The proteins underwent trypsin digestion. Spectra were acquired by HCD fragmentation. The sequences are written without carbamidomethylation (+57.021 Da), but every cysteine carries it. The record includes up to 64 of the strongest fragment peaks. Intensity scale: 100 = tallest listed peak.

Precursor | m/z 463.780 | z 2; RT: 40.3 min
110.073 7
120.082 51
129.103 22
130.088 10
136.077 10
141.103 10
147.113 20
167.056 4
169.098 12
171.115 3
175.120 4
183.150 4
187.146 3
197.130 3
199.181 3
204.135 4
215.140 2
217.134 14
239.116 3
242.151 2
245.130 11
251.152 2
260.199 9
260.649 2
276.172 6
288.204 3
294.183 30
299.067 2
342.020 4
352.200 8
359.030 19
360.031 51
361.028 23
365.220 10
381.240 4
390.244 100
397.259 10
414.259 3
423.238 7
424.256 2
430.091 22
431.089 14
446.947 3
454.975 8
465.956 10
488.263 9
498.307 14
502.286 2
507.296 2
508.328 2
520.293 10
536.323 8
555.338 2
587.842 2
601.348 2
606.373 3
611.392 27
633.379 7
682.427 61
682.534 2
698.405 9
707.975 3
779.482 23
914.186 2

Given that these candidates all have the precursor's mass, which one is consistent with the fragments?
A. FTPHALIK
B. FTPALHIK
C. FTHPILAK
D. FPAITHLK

D, peptide FPAITHLK.

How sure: very strong
Ions assigned: 147.113 is y1, 260.199 is y2, 397.259 is y3, 498.307 is y4, 611.392 is y5, 682.427 is y6, 779.482 is y7, 390.244 is y7 2+, 245.130 is b2, 129.103 is y1-H2O, 130.088 is y1-NH3, 381.240 is y7-H2O 2+, 217.134 is a2, 141.103 is internal PA-CO, 169.098 is internal PA, 187.146 is internal IT-CO, 197.130 is internal IT-H2O, 215.140 is internal IT, 239.116 is internal TH, 251.152 is internal HL, 352.200 is internal ITH, 423.238 is internal AITH, 520.293 is internal PAITH, 633.379 is internal PAITHL, 110.073 is imm(H), 120.082 is imm(F)